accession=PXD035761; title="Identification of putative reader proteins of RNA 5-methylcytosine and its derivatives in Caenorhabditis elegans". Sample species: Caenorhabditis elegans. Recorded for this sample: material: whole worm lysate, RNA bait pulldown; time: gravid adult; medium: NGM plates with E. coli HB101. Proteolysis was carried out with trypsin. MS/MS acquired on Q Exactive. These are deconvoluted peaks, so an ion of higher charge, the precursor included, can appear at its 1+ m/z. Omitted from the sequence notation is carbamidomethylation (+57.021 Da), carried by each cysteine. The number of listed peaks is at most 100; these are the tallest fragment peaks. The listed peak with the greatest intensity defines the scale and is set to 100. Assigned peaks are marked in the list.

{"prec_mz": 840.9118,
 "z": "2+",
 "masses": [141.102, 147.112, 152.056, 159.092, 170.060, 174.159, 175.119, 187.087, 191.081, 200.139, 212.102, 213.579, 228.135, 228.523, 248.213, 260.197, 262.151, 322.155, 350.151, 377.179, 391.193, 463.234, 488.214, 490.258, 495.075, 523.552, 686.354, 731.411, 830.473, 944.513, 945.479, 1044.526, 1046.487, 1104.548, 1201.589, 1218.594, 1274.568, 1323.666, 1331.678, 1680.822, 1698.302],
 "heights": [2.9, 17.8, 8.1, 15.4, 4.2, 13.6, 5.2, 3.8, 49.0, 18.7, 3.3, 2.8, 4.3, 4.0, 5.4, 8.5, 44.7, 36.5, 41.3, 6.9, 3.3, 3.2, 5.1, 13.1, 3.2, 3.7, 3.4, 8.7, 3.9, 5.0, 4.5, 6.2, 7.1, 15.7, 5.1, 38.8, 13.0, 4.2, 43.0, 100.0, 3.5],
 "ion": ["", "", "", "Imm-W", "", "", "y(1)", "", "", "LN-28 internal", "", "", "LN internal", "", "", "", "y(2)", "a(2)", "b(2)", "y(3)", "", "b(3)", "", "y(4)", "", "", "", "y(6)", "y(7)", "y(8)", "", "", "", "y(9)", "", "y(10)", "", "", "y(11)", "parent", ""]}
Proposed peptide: YWLNCNVQLIDSR
Reliability: firm, 98%
Monoisotopic mass: 1679.8090 Da | Mass error: +0.0 ppm | Intensity explained: 69% | Bonds covered: 10 of 12 | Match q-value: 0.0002 | Observed mass: 1679.809 Da | Residues the ladder does not order: Y1-W2, Q8-L9